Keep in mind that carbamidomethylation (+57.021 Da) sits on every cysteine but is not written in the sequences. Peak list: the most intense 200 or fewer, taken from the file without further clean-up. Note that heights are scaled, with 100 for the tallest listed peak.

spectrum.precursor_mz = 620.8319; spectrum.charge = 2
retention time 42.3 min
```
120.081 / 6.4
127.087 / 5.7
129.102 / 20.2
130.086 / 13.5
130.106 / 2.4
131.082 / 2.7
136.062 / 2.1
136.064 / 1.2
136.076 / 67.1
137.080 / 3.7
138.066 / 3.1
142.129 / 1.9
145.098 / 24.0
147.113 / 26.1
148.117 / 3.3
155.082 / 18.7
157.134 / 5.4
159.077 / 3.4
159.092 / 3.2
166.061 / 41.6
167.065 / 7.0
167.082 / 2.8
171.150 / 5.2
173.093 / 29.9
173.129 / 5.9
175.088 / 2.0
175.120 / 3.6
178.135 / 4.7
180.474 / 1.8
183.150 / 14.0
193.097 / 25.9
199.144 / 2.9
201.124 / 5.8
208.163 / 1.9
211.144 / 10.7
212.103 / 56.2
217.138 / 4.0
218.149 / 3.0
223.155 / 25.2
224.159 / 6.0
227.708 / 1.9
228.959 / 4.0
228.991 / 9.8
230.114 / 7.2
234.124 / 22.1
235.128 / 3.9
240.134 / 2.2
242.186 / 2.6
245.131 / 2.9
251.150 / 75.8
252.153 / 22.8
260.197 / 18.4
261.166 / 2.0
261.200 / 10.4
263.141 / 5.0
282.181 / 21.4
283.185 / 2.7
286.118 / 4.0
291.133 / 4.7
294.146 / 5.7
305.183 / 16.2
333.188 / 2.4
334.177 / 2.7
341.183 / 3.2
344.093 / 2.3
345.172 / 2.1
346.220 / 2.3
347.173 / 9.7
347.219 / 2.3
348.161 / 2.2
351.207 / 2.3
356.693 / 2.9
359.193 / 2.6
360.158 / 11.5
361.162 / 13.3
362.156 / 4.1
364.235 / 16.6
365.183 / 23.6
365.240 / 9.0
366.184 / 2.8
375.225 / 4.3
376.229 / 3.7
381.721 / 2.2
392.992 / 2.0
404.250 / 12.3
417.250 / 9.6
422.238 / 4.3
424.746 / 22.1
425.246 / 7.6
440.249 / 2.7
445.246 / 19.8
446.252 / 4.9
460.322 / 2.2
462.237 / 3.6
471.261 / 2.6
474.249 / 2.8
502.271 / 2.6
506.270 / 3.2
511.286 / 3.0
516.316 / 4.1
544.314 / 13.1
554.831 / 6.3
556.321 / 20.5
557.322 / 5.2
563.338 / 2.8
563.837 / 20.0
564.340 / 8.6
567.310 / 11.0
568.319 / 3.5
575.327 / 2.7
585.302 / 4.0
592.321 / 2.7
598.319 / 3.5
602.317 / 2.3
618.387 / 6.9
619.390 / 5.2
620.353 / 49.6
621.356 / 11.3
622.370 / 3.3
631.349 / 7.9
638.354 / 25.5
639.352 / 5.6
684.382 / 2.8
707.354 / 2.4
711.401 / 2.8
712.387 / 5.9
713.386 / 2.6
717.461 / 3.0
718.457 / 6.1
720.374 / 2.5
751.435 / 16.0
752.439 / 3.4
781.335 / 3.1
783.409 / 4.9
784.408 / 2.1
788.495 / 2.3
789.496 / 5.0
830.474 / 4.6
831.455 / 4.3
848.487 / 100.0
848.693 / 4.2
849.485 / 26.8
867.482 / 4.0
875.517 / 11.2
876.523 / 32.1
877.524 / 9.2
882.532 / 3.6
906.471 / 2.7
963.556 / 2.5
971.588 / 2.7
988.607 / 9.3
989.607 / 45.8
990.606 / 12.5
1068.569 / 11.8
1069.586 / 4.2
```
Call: ATGYPLAYVSAK
Certainty: 0.99
Could also be: none
Modified residues: none
Calculated monoisotopic mass: 1239.6499 Da
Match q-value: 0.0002
Neutral mass: 1239.649 Da
Order not fixed by the main ion series: A1-T2
Fragment matches: y1-18 129.102, y1-17 130.086, y1-18 iso1 130.106, Y immonium 136.076, Y immonium iso1 137.080, a2 145.098, y1 147.113, y1 iso1 148.117, b2-18 155.082, b2 173.093, y2-17 201.124, b3-18 212.103, y2 218.149, b3 230.114, internal PLA 282.181, internal PLA iso1 283.185, y3 305.183, internal AYV 334.177, y4 404.250, y8^2 424.746, y8^2 iso1 425.246, internal YPLA 445.246, internal YPLA iso1 446.252, y9^2 506.270, internal PLAYV 544.314, y5 567.310, y5 iso1 568.319, b6-18 585.302, internal PLAYVS 631.349, y6 638.354, y6 iso1 639.352, y7 751.435, y7 iso1 752.439, y8-18 830.474, y8-17 831.455, y8 848.487, y8 iso1 849.485, y10 1068.569

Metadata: Experimental condition: organism: Metallosphaera javensis; material: whole cells; treatment: none (host monoculture). Digestion of the proteins employed trypsin. How were the spectra acquired? On Orbitrap Exploris 480, using HCD.